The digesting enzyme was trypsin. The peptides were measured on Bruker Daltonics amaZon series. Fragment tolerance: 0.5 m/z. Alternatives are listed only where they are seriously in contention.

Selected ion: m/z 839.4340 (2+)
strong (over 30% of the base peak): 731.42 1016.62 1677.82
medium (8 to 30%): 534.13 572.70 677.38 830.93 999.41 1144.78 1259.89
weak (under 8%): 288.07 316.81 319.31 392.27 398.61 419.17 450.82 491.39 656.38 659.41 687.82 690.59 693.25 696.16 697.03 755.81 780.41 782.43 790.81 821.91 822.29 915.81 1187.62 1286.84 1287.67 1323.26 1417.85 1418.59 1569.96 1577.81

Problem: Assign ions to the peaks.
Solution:
  392.27 y3 +MNK
  491.39 y4 +V
  677.38 y6 +SV
  1016.62 y9 +PLE
  1144.78 y10 +K
  572.70 y10 2+
  1259.89 y11 +D
  696.16 y12 2+ +M
  731.42 y13 2+ +A
  288.07 b3 +TDA
  419.17 b4 +M
  534.13 b5 +D
  1187.62 b11
  1286.84 b12 +V
  1417.85 b13 +M
  659.41 y6-H2O
  999.41 y9-NH3
  1287.67 b12 M+1

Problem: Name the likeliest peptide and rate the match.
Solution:
1. TDAMDKPLESVVMNK | 99%

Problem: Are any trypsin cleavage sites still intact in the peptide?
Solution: The peptide contains none.